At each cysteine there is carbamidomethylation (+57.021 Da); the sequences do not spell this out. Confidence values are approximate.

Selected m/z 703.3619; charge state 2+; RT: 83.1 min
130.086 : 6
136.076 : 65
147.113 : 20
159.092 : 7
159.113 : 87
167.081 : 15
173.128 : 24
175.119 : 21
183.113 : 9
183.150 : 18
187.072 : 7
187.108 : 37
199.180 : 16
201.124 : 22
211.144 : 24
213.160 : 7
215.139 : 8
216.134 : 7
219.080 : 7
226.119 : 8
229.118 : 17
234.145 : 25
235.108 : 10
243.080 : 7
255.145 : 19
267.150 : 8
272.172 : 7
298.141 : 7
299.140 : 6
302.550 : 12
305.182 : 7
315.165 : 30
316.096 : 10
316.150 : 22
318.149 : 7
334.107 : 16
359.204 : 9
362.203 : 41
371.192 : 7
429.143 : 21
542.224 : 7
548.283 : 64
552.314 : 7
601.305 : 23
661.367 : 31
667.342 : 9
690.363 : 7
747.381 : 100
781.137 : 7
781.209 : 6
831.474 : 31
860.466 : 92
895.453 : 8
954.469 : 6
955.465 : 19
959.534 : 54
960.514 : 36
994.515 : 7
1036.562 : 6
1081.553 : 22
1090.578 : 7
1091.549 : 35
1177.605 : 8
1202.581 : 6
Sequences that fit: {"IDSMVLGSMISPR": "very strong"}
Modified residues: none
Formula: C59H104N16O19S2
Calculated mass: 1404.7105 Da
Precursor mass error: -0.9 ppm
Explained intensity: 33%
Cleavages seen: 9 of 12
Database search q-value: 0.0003
Protein's organism: Cajanus cajan
Order taken from the database: I1-D2, S8-I10
Ions assigned: 175.119: y(1); 201.124: a(2); 229.118: b(2); 255.145: y(2)-NH3; 272.172: y(2); 298.141: b(3)-H2O; 316.096: int(DSM-H2O); 316.150: b(3); 318.149: int(SMV); 334.107: int(DSM); 359.204: y(3); 690.363: y(6); 747.381: y(7); 860.466: y(8); 959.534: y(9); 1090.578: y(10); 1177.605: y(11)

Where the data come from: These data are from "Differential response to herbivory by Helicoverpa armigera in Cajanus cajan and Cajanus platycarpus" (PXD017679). Source species: Cajanus cajan. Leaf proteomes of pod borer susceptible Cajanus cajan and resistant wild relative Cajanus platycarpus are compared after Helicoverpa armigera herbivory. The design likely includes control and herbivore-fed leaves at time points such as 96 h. Sample details: material: leaf. Digestion enzyme: trypsin. Data acquired on Q Exactive HF.